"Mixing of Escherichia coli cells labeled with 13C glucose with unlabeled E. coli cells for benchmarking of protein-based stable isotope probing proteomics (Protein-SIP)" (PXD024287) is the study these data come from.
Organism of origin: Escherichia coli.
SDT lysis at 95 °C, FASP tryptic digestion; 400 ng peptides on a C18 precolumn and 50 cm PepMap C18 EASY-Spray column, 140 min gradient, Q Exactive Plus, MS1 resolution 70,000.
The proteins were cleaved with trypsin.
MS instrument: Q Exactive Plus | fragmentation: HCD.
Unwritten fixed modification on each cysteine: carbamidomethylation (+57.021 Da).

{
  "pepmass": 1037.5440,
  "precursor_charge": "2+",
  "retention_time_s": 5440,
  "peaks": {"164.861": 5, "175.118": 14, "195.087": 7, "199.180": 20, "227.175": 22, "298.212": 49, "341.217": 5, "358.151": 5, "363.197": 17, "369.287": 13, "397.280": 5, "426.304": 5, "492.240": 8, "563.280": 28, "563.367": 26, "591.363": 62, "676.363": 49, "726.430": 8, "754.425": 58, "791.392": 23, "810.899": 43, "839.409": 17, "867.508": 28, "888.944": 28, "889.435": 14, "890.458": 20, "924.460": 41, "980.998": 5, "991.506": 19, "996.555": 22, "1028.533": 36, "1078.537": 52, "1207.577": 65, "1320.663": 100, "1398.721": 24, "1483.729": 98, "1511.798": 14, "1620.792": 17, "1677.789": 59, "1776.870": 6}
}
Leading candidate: LLAVGHYLESTVDIAESTR
Probability correct: 99%
Formula: C91H148N24O31
Theoretical neutral mass: 2073.0742 Da
Precursor mass error: -0.4 ppm
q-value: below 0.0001
Taxon: Escherichia coli
Order taken from the database: S17-T18
Fragment matches: y1 (175.118), GH internal (195.087), a2 (199.180), b2 (227.175), b3 (298.212), LAVG internal (341.217), GHY internal (358.151), y3 (363.197), a4 (369.287), b4 (397.280), y4 (492.240), y5 (563.280), a6 (563.367), b6 (591.363), y6 (676.363), a7 (726.430), b7 (754.425), y7 (791.392), y14^2+ (810.899), y15^2+ (839.409), b8 (867.508), y16^2+ (888.944), y8 (890.458), y17^2+ (924.460), y18^2+ (980.998), y9 (991.506), b9 (996.555), precursor-H2O^2+ (1028.533), y10 (1078.537), y11 (1207.577), y12 (1320.663), b13 (1398.721), y13 (1483.729), b14 (1511.798), y14 (1620.792), y15 (1677.789), y16 (1776.870)